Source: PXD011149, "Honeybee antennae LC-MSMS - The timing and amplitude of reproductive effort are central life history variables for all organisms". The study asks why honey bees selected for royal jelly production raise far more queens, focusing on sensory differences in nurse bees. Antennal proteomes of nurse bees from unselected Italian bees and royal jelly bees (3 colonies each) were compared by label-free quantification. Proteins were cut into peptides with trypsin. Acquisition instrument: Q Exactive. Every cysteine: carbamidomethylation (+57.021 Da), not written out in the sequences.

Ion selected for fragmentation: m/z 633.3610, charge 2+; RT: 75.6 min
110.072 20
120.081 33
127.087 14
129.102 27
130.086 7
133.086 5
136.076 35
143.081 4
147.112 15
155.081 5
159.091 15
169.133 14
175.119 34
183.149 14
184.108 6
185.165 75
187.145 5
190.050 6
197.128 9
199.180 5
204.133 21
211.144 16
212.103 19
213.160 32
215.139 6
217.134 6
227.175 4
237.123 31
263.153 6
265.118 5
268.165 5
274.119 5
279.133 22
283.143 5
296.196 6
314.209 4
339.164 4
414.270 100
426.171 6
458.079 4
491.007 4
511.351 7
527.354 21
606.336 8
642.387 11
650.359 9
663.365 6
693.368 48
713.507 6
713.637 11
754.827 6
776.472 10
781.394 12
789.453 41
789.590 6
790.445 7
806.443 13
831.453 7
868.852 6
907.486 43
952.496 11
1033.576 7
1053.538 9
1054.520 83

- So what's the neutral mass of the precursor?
  The calculation (m/z − 1.00728) × 2 returns 1264.707 Da.

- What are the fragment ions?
  y1 at 147.112; y2 at 204.133; y4 at 414.270; y5 at 527.354; y6 at 642.387; y7 at 789.453; y8 at 952.496; b2 at 213.160; b3 at 314.209; y1-H2O at 129.102; y1-NH3 at 130.086; b3-H2O at 296.196; b5-H2O at 606.336; a2 at 185.165; int. LP-CO at 183.149; int. LT-CO at 187.145; int. LT-H2O at 197.128; int. LP at 211.144; int. LT at 215.139; int. TY-CO at 237.123; int. TY at 265.118; int. PLG at 268.165; immonium F at 120.081; immonium Y at 136.076

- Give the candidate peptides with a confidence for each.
  VLTYFDLPLGK (prob. 0.99)

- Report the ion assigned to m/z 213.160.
  What appears at m/z 213.160 is b2, namely the first 2 residues (VL), charge 1+.

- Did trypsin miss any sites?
  It has none.

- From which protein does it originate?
  MOG interacting and ectopic P-granules protein 1 (LOC409717, A0A7M7GXU6), residues 576 to 586.